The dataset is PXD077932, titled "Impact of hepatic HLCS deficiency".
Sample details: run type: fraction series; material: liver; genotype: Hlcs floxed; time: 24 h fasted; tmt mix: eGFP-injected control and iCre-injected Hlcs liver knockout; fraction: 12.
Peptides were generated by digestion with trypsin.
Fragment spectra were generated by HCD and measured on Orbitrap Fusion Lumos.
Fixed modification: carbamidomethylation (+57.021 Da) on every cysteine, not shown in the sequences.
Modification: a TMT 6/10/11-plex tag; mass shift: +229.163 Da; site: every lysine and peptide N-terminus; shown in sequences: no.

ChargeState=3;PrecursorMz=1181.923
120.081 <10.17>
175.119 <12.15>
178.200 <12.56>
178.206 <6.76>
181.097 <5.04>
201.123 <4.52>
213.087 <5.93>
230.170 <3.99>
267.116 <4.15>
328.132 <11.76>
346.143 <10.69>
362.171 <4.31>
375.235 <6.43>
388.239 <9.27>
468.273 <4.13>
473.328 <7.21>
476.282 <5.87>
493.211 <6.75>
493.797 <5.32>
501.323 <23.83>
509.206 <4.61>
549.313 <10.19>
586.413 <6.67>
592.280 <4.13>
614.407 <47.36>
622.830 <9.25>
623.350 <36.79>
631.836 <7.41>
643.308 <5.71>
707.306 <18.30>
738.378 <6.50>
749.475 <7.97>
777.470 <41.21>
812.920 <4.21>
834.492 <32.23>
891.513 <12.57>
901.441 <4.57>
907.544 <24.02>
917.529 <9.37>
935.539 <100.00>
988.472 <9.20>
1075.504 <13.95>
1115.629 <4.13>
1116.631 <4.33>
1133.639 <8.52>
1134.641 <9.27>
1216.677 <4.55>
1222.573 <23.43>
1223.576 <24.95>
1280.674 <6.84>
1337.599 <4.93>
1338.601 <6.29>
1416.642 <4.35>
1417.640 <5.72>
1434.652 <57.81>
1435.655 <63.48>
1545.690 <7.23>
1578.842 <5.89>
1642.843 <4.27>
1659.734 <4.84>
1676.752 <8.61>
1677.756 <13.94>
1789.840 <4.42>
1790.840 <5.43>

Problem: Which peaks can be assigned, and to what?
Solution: y1 +R = 175.119, y3 +SI = 375.235, y4 +T = 476.282, y5 +F = 623.350, y6 +D = 738.378, y7 +Y = 901.441, y8 +S = 988.472, y9 +S = 1075.504, y10 +F = 1222.573, y11 +D = 1337.599, y12 +P = 1434.652, y14 +NQ = 1676.752, y15 +L = 1789.840, b2 +GT = 388.239, b3 +L = 501.323, b4 +L = 614.407, b5 +Y = 777.470, b6 +G = 834.492, b7 +T = 935.539, b9 +PT = 1133.639, b10 +M[Oxidation] = 1280.674, y12-H2O = 1416.642, y13-NH3 = 1545.690, y14-NH3 = 1659.734, b7-H2O = 917.529, b9-H2O = 1115.629, b10-CH4SO = 1216.677, a3 = 473.328, a4 = 586.413, a5 = 749.475, a7 = 907.544, SI internal = 201.123, PD internal = 213.087, PTM[Oxidation]-H2O internal = 328.132, PTM[Oxidation] internal = 346.143, FVD internal = 362.171, PTM[Oxidation]F internal = 493.211, M[Oxidation]FVD internal = 509.206, PTM[Oxidation]FV internal = 592.280, PTM[Oxidation]FVD internal = 707.306, immonium F = 120.081, cleaved tag = 230.170, b9-H2O+i = 1116.631, b9+i = 1134.641, y10+i = 1223.576, y11+i = 1338.601, y12-H2O+i = 1417.640, y12+i = 1435.655, y14+i = 1677.756, y15+i = 1790.840

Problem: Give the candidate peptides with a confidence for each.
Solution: GTLLYGTPTM[Oxidation]FVDILNQPDFSSYDFTSIR, probability 99%